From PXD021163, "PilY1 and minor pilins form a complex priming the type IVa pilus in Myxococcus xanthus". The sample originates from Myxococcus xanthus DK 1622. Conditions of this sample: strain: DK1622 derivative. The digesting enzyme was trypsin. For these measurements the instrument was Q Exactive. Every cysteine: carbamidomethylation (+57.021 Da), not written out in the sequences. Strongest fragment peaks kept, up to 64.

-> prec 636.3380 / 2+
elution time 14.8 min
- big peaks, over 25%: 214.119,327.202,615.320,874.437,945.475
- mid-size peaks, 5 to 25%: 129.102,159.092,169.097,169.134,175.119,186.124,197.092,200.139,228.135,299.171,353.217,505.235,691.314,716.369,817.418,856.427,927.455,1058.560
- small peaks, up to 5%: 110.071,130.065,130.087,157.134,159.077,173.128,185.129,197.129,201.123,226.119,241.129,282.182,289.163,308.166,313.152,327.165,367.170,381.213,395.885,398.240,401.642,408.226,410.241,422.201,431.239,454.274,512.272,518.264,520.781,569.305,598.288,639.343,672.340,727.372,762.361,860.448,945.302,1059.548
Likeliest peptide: VNLAGTTPSGQAR
Est. probability: 99%
PTMs: none; Chemical formula: C52H90N18O19; Error: -1.2 ppm; Intensity explained: 81%; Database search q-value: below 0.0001; Organism: Myxococcus xanthus; Precursor neutral mass: 1270.661 Da; Residues the ladder does not order: V1-N2, G10-A12
Annotation: 175.119 (y1), 431.239 (y4), 518.264 (y5), 615.320 (y6), 308.166 (y6++), 716.369 (y7), 817.418 (y8), 874.437 (y9), 945.475 (y10), 1058.560 (y11), 214.119 (b2), 327.202 (b3), 398.240 (b4), 598.288 (y6-NH3), 856.427 (y9-H2O), 520.781 (y11-H2O++), 197.092 (b2-NH3), 381.213 (b4-NH3), 639.343 (b7-H2O), 186.124 (a2), 157.134 (LA-CO internal), 159.077 (GT internal), 185.129 (LA internal), 200.139 (NL-CO internal), 228.135 (NL internal), 299.171 (NLA internal)